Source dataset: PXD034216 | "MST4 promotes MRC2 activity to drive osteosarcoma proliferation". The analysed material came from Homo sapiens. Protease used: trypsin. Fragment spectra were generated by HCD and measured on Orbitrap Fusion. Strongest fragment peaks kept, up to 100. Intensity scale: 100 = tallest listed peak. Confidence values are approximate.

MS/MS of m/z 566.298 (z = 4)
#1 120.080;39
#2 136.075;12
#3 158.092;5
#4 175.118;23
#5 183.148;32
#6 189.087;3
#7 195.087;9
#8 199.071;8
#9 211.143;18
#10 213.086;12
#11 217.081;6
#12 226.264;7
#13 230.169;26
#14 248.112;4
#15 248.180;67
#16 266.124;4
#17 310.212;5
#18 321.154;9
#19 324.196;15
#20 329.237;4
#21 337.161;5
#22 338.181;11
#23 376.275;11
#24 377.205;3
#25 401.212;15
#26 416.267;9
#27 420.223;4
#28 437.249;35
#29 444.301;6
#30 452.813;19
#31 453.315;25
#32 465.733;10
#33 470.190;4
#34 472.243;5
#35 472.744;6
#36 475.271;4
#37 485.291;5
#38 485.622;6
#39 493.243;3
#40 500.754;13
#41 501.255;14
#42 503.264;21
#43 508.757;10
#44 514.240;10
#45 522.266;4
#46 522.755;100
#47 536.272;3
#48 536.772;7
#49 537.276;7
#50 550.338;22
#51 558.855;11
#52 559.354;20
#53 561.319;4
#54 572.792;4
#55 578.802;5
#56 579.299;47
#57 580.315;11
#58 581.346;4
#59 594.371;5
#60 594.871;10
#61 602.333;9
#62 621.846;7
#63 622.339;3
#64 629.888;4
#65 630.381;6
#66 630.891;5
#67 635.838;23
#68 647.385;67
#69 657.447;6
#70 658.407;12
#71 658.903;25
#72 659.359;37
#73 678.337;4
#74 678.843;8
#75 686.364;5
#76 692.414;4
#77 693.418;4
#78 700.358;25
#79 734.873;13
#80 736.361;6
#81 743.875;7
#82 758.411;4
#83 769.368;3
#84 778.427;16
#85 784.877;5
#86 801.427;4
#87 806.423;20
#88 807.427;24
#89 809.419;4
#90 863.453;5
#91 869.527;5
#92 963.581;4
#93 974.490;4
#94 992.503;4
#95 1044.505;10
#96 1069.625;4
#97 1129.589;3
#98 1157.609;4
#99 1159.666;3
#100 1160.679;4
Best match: (tmt)-YRHDENILESEPIVYR
Probability correct: 0.99
Modified residues: a TMT 6/10/11-plex tag on the N-terminus; Molecular formula: C98[13C]4H157N26[15N]O31; Theoretical neutral mass: 2261.1643 Da; Share of listed intensity explained: 47%; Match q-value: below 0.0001; From protein: Enhancer of mRNA-decapping protein 3 (EDC3, Q96F86); Organism: Homo sapiens; Precursor neutral mass: 2261.163 Da; Order not shown by the fragments: Y1-D4
Fragment annotation: y1 +R 175.118 | y2 +Y 338.181 | y3 +V 437.249 | y4 +I 550.338 | y5 +P 647.385 | y5^2 324.196 | y7 +SE 863.453 | y8 +E 992.503 | b4^2 401.212 | b5^2 +E 465.733 | b6 +N 1044.505 | b6^2 522.755 | b7^2 +I 579.299 | b8^2 +L 635.838 | b9^2 +E 700.358 | b10^2 +S 743.875 | y1-NH3 158.092 | y2-NH3 321.154 | y3-NH3 420.223 | y6-H2O 758.411 | y8-H2O 974.490 | b6-NH3^2 514.240 | b10-H2O^2 734.873 | internal-PI-CO 183.148 | internal-ES-CO 189.087 | internal-ES-H2O 199.071 | internal-PI 211.143 | internal-ES 217.081 | internal-PIV 310.212 | imm(Y) 136.075 | cleaved tag 230.169